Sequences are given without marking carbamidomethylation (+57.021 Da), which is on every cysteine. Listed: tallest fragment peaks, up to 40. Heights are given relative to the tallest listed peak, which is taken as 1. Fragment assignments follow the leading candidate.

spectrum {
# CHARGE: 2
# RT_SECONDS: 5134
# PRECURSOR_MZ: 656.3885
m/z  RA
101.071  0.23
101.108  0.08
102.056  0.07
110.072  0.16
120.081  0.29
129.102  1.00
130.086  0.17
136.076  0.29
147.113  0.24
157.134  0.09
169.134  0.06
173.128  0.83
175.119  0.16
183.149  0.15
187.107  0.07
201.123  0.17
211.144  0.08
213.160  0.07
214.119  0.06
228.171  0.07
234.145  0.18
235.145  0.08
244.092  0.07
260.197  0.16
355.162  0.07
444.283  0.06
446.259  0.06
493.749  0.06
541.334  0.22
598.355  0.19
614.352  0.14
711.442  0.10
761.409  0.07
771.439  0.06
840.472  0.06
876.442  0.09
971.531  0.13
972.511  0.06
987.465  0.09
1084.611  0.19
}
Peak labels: 147.113 -> y1 +K, 234.145 -> y2 +S, 444.283 -> y4 +PI, 541.334 -> y5 +P, 598.355 -> y6 +G, 711.442 -> y7 +L, 840.472 -> y8 +E, 971.531 -> y9 +M, 1084.611 -> y10 +L, 228.171 -> b2 +KV, 771.439 -> b7, 129.102 -> y1-H2O, 130.086 -> y1-NH3, 211.144 -> b2-NH3, 101.108 -> a1, 102.056 -> E immonium
Leading candidate: KVLMELGPPISK, probability 99%
Monoisotopic mass: 1310.7632 Da | Matched intensity: 45% | Cleavages seen: 9 of 11 | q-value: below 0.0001 | Protein match: Aminotransferase class I/classII large domain-containing protein (LOC100787173, I1JC65) | Position in protein: 268-279 | Protein's organism: Glycine max | Observed mass: 1310.762 Da

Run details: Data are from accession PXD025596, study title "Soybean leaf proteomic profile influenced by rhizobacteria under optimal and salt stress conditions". The sample material stems from Glycine max. Sample conditions: material: leaf; setting: growth chamber, vermiculite; time: 28 days after planting. Proteins were digested with trypsin. Mass spectrometer used: Q Exactive HF.